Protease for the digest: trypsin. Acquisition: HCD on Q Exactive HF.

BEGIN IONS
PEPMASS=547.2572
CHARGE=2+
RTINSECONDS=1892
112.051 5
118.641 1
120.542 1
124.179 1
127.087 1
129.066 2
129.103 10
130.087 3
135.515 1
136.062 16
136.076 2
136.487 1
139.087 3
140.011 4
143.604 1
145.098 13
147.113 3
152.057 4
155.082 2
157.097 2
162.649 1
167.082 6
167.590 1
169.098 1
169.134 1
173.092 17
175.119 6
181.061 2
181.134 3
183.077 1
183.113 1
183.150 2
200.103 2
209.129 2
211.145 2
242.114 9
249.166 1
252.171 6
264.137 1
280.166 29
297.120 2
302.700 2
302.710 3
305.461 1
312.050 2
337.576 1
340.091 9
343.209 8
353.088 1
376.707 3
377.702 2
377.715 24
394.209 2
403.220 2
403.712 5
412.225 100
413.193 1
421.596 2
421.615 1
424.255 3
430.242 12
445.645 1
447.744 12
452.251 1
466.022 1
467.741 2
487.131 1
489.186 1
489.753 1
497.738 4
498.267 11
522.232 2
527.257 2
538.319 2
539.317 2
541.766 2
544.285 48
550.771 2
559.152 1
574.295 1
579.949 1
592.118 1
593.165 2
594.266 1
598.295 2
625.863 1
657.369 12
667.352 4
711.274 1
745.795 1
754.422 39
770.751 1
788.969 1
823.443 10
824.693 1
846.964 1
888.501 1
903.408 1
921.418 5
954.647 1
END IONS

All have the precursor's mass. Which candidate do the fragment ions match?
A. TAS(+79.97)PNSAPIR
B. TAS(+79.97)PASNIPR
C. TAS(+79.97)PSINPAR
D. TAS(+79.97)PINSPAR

Option D, TAS(+79.97)PINSPAR. Count of matched b and y ions: 7 for A, 7 for B, 8 for C and 10 for D.

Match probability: 0.99
Peaks accounted for: a2 (145.10) | b2-H2O (155.08) | internal-PA (169.10) | b2 (173.09) | y1 (175.12) | internal-PI-CO (183.15) | internal-PI (211.15) | b3-H3PO4 (242.11) | b3 (340.09) | y3 (343.21) | y7 2+ (377.72) | y4 (430.24) | y9-H3PO4 2+ (447.74) | b5-H3PO4 (452.25) | precursor-H3PO4 2+ (498.27) | y5-NH3 (527.26) | y5 (544.29) | y6 (657.37) | y7 (754.42) | y8-H3PO4 (823.44) | y8-H2O (903.41) | y8 (921.42)